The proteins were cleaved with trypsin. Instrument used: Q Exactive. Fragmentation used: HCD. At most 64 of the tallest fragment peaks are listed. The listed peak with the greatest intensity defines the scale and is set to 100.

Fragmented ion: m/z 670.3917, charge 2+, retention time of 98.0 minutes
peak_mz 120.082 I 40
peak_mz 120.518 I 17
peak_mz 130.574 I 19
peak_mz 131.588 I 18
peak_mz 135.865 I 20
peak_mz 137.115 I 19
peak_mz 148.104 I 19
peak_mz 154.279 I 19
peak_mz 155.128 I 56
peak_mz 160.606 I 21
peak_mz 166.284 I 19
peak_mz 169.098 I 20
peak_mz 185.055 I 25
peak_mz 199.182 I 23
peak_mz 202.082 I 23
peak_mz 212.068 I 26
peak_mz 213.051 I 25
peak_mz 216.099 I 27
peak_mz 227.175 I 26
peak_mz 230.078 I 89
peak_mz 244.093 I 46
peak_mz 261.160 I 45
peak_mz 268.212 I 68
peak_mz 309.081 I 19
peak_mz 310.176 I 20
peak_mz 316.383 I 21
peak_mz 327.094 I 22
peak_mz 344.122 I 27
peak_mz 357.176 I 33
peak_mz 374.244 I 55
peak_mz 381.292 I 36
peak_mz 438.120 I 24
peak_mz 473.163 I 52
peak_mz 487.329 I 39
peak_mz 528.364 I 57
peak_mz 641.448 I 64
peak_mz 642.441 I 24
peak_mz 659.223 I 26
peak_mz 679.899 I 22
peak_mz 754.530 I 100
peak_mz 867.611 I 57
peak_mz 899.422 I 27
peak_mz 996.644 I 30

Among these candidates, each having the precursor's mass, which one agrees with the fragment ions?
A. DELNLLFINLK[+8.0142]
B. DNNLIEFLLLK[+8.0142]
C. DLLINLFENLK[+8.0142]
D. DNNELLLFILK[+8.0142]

Option D: DNNELLLFILK[+8.0142]. b and y ions with a match: 2 for A, 7 for B, 2 for C and 11 for D.

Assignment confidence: very strong
Interpreted peaks:
155.128	y1
268.212	y2
381.292	y3
528.364	y4
641.448	y5
754.530	y6
867.611	y7
996.644	y8
230.078	b2
344.122	b3
473.163	b4
137.115	y1-18
212.068	b2-18
213.051	b2-17
327.094	b3-17
202.082	a2
199.182	LL-28 internal
216.099	NE-28 internal
227.175	LL internal
244.093	NE internal
261.160	LF internal
357.176	NEL internal
374.244	LLF internal
487.329	LLLF internal
120.082	imm F